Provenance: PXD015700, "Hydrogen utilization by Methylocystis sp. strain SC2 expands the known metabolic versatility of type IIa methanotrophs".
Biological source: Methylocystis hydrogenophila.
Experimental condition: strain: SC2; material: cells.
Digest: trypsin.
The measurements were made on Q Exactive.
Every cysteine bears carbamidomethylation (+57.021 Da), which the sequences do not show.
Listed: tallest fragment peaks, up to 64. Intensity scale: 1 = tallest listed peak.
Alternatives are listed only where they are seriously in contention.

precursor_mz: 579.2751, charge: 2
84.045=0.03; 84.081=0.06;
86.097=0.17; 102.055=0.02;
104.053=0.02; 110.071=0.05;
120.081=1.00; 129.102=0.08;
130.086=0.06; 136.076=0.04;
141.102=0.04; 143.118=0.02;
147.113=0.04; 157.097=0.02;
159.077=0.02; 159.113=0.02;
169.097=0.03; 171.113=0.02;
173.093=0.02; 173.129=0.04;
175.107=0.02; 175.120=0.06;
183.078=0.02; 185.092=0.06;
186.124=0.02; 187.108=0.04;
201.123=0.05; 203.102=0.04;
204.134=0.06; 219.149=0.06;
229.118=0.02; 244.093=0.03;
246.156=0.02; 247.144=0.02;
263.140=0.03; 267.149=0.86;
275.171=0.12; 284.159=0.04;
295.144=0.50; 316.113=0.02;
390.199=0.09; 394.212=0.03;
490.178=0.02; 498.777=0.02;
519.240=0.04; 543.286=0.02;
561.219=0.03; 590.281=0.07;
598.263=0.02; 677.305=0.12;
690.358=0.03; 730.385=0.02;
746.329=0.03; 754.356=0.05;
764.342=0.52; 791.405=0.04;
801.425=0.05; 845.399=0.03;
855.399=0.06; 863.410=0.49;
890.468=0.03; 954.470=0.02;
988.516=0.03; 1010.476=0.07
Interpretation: FFVSSAEDAGK 99%
Modified residues: none | Theoretical neutral mass: 1156.5401 Da | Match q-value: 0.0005 | Residues whose order the peaks leave open: none
Annotated peaks: 147.113 (y1), 204.134 (y2), 275.171 (y3), 390.199 (y4), 519.240 (y5), 590.281 (y6), 677.305 (y7), 764.342 (y8), 863.410 (y9), 1010.476 (y10), 295.144 (b2), 394.212 (b3), 129.102 (y1-H2O), 130.086 (y1-NH3), 186.124 (y2-H2O), 187.108 (y2-NH3), 746.329 (y8-H2O), 845.399 (y9-H2O), 267.149 (a2), 159.077 (int(SA)), 219.149 (int(FV-CO)), 244.093 (int(DAG)), 247.144 (int(FV)), 316.113 (int(AED)), 84.045 (immonium E-H2O), 84.081 (immonium K-NH3), 102.055 (immonium E), 120.081 (immonium F)